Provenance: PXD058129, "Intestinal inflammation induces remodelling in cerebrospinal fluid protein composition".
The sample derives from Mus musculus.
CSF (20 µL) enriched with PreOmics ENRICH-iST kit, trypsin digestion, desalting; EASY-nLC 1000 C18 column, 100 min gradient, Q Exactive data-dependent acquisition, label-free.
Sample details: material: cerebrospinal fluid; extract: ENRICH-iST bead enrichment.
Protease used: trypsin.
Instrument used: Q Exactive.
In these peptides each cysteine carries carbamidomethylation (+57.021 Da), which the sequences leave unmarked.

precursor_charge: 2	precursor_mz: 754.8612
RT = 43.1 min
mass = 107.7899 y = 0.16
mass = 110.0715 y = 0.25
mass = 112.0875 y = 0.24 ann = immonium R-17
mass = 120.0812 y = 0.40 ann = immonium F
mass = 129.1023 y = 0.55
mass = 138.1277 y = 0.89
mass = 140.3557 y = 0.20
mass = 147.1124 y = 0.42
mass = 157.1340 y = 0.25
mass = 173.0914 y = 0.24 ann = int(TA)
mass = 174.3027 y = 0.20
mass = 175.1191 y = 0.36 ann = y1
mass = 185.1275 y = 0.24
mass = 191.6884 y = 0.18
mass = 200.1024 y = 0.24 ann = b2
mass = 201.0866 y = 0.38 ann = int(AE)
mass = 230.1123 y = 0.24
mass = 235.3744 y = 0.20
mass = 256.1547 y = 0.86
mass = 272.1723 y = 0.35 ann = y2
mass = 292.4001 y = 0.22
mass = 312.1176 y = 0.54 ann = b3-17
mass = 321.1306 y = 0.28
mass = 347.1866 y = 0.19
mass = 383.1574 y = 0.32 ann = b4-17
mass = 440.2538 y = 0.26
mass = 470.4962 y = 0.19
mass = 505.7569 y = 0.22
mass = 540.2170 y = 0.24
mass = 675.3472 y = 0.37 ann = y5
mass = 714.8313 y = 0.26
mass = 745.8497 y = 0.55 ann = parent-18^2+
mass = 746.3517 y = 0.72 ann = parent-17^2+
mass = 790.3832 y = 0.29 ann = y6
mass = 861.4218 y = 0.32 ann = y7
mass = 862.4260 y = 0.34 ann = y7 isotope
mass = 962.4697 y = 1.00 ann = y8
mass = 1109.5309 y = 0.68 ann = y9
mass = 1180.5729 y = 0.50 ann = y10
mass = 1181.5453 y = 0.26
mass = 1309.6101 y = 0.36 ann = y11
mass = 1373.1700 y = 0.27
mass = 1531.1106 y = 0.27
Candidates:
#1 QAEAFTADFQQPR (99%)
Calculated monoisotopic mass: 1507.7056 Da | Error: +1.5 ppm | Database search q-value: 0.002 | Protein match: Serine protease inhibitor A3N (Serpina3n, Q91WP6) | Protein's organism: Mus musculus | Neutral mass: 1507.708 Da | Peptide ends: one end was not made by the enzyme | Residues the ladder does not order: Q1-A2, F9-Q11